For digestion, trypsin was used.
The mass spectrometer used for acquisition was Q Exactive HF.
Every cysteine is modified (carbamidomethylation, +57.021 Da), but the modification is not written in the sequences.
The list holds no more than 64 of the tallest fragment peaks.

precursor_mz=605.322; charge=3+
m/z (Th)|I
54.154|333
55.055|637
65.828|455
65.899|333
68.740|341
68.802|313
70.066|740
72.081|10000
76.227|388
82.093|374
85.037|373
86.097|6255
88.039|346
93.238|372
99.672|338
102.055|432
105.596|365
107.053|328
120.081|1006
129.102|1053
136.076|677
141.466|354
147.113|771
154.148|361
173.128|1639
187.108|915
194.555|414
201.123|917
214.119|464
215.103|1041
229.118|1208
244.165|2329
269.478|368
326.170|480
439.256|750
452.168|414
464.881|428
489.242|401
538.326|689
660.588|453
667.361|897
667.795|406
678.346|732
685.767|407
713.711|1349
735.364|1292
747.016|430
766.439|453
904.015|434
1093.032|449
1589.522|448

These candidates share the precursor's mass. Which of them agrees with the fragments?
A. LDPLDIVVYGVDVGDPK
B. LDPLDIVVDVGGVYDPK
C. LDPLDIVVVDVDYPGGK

Select B (LDPLDIVVDVGGVYDPK). Counting the matched b and y ions gives 7 for A, 9 for B and 7 for C.

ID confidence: 99%
Fragment matches:
ion	m/z
y(1)	147.113
y(2)	244.165
y(6)	678.346
y(7)	735.364
b(2)	229.118
b(3)	326.170
b(4)	439.256
b(6)	667.361
b(7)	766.439
y(1)-18	129.102
a(2)	201.123
int(VD-28)	187.108
int(VGG)	214.119
int(VD)	215.103
int(PLDIV)	538.326
imm(P)	70.066
imm(V)	72.081
imm(L/I)	86.097
imm(D)	88.039
imm(Y)	136.076